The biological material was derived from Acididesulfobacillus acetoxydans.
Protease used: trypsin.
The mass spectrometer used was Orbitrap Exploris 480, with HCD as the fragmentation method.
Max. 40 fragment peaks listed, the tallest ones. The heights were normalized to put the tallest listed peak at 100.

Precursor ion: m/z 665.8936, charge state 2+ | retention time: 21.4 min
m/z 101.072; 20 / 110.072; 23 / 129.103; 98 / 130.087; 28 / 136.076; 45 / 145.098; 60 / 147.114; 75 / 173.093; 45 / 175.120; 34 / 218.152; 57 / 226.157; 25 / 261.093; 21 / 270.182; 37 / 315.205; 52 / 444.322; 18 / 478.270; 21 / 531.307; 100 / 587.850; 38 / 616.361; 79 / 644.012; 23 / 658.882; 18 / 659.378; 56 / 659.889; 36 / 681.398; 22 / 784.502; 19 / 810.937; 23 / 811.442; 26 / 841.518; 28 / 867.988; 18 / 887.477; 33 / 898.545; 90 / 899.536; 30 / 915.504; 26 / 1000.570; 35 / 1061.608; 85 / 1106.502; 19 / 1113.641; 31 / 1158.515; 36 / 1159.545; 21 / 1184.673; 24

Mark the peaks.
y1 +K = 147.114, y2 +A = 218.152, y4 +IL = 444.322, y7 +PKD = 784.502, y8 +G = 841.518, y9 +G = 898.545, y10 +Y = 1061.608, y10^2 = 531.307, y11^2 +I = 587.850, y12^2 +G = 616.361, b3 +VGI = 270.182, b9 = 887.477, b11 +IL = 1113.641, b12 +A = 1184.673, y1-NH3 = 130.087, a2 = 129.103, internal PK = 226.157, imm. Y = 136.076

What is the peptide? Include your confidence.
VGIYGGPKDILAK
Match probability: 0.99

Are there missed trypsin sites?
Missed cleavages: 1; C-terminal to K8.

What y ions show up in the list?
y1, y2, y4, y7, y8, y9, y10, y11 and y12.

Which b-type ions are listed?
b3, b9, b11 and b12.

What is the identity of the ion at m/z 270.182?
What appears at m/z 270.182 is b3, namely the first 3 residues (VGI), charge 1+.